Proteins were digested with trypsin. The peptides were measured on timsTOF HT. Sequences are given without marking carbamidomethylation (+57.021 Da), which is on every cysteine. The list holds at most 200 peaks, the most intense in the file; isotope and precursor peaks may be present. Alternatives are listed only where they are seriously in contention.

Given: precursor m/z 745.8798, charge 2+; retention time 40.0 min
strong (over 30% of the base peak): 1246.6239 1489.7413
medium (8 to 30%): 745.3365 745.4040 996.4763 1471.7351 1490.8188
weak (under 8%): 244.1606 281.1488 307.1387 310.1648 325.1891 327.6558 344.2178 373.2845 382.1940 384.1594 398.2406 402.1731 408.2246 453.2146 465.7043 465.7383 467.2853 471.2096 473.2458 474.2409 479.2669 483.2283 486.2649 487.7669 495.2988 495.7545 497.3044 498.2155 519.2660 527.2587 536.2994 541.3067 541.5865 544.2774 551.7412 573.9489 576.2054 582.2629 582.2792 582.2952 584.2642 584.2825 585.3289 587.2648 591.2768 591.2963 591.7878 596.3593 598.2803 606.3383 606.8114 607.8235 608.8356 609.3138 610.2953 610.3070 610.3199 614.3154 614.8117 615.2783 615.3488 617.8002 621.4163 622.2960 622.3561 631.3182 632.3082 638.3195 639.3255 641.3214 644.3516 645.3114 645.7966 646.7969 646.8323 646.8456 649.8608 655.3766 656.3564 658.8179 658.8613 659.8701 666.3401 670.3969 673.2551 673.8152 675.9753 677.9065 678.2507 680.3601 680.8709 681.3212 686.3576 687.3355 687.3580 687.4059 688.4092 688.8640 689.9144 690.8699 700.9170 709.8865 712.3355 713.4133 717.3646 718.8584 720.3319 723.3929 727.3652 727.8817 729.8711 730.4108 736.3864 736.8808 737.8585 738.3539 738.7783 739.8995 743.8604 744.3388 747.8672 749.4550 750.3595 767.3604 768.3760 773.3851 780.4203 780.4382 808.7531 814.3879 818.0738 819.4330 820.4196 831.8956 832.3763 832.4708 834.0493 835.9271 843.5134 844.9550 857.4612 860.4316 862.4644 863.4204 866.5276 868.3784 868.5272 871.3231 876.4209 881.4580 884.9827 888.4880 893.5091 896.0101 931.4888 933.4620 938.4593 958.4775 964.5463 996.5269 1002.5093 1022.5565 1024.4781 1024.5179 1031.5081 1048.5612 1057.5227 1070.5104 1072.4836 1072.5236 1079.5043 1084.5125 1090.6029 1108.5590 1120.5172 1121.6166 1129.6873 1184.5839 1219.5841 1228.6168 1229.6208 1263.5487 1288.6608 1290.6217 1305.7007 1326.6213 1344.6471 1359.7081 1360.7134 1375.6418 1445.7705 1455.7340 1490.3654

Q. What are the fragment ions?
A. 382.1940 b(3); 453.2146 internal DIHS; 474.2409 b(8)²⁺; 479.2669 internal LHID; 527.2587 y(4)-NH3; 544.2774 y(4); 582.2792 b(10)-H2O²⁺; 591.2963 b(10)²⁺; 610.3070 b(5); 614.8117 y(10)-H2O²⁺; 631.3182 y(5); 680.3601 y(11)²⁺; 723.3929 b(6); 750.3595 y(6)-H2O; 768.3760 y(6); 860.4316 b(7); 881.4580 y(7); 996.4763 y(8); 1228.6168 y(10)-H2O; 1229.6208 y(10)-H2O isotope; 1246.6239 y(10); 1326.6213 b(11)-H2O; 1344.6471 b(11); 1359.7081 y(11); 1360.7134 y(11) isotope

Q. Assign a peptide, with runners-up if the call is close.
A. MLHIDIHSFSYK (prob. 99%)

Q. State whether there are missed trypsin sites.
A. Missed cleavages: none.

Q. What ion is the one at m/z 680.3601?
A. m/z: 680.3601 | Ion: y(11)²⁺ | Description: the last 11 residues (LHIDIHSFSYK), charge 2+